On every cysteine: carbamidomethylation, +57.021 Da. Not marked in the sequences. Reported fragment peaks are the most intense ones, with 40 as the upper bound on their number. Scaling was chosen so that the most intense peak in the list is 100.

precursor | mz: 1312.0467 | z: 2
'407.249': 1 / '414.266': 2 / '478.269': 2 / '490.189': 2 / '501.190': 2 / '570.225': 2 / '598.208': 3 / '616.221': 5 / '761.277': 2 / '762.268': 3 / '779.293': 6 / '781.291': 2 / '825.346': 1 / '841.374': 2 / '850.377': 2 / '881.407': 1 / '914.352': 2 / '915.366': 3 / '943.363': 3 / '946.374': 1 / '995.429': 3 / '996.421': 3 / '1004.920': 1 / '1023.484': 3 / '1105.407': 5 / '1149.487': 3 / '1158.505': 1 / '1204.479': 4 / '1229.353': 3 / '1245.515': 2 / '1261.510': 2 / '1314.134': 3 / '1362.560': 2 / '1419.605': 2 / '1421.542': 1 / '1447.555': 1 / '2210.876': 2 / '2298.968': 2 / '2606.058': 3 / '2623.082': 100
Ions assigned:
478.27	y4
501.19	b4
598.21	b5-H2O
616.22	b5
761.28	b6-H2O
779.29	b6
841.37	y15++
995.43	y9
1105.41	b8
1158.51	y10
1204.48	b9
1261.51	b10
1362.56	y12
1419.61	y13
2623.08	p
Top hit: YYSSDYYYVGGFYGGCNEALM(+15.99)K
Confidence: 90%
Alternatives: n/a
Mass error: +2.6 ppm
Cleavages seen: 10 of 21
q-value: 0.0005
Taxon: Mus musculus
Precursor neutral mass: 2622.079 Da
Order not shown by the fragments: Y1-S4, G11-F12, G14-E18, A19-K22

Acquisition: The sample was taken from Mus musculus. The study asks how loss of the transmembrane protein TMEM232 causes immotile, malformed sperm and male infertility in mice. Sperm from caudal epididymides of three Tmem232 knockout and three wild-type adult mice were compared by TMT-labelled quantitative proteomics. Recorded for this sample: material: sperm from caudal epididymis; time: 8 weeks old; multiplexed genotypes: Tmem232 knockout and wild type. Digestion of the proteins employed trypsin. Note that the instrument was timsTOF Pro. The peak lists were processed by MaxQuant, which moves fragments of known charge to their 1+ m/z.